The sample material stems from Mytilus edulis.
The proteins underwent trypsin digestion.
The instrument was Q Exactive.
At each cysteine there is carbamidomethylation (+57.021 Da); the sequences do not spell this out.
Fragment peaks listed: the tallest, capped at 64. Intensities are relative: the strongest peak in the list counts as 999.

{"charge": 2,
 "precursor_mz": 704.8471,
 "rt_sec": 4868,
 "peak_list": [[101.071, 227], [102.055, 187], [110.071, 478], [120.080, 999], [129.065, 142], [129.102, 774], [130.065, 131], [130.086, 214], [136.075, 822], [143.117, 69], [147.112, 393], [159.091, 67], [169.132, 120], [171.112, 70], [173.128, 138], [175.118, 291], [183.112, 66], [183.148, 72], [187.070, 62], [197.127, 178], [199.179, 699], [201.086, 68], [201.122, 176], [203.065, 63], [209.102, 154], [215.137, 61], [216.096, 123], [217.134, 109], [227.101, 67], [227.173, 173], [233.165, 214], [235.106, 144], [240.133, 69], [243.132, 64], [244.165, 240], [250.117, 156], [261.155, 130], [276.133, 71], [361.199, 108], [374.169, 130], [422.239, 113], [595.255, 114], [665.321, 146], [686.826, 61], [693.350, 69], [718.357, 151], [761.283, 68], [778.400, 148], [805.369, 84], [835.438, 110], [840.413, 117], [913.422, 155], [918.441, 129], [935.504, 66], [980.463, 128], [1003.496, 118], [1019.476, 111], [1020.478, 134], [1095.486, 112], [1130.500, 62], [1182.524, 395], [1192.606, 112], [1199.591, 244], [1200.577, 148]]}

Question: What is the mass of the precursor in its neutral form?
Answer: Applying (m/z − 1.00728) × 2 yields 1407.680 Da.

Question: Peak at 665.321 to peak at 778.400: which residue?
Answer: For a gap of 113.079, the match is leucine or isoleucine (L/I), with residue mass 113.084.

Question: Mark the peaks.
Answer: 147.11 [y1 +K] | 422.24 [y3 +FQ] | 665.32 [y5 +NE] | 778.40 [y6 +I] | 980.46 [y8 +SD] | 1095.49 [y9 +D] | 1182.52 [y10 +S] | 227.17 [b2 +LL] | 129.10 [y1-H2O] | 130.09 [y1-NH3] | 840.41 [b8-H2O] | 199.18 [a2] | 101.07 [imm. Q] | 102.06 [imm. E] | 120.08 [imm. F]

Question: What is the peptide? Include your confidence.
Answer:
  LLSDSDINEFQK (prob. 90%)

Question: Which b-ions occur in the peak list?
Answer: b2.